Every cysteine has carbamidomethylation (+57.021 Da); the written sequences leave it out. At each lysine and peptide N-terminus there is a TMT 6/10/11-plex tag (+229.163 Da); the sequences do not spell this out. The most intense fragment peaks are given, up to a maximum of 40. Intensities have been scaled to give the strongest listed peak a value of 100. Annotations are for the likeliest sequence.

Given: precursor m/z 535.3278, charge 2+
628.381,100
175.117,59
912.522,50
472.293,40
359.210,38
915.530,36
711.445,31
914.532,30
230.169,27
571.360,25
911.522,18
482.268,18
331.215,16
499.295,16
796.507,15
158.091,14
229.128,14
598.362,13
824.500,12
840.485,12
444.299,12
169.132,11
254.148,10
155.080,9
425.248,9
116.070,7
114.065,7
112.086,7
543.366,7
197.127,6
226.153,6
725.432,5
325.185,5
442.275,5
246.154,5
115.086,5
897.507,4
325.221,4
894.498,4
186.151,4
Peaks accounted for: 112.086 imm. R-NH3 | 155.080 internal GP | 158.091 y1-NH3 | 169.132 internal PV-CO | 175.117 y1 | 197.127 internal PV | 229.128 y2-NH3 | 230.169 whole tag | 246.154 y2 | 254.148 internal VGP | 325.185 internal GPVA | 331.215 a1 | 359.210 b1 | 425.248 y4-NH3 | 442.275 y4 | 444.299 a2 | 472.293 b2 | 482.268 y5-NH3 | 499.295 y5 | 543.366 a3 | 571.360 b3 | 598.362 y6 | 628.381 b4 | 711.445 y7 | 725.432 b5 | 796.507 a6 | 824.500 b6
Candidate peptides:
1. ELVGPVAR 99%
Modifications: only the fixed ones | Elemental formula: C45[13C]4H85N12[15N]O13 | Monoisotopic mass: 1068.6494 Da | Explained intensity: 74% | Bonds covered: 7 of 7 | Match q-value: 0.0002 | Precursor neutral mass: 1068.641 Da | Residues whose order the peaks leave open: none

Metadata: The digestion used trypsin. Fragmentation was done with HCD.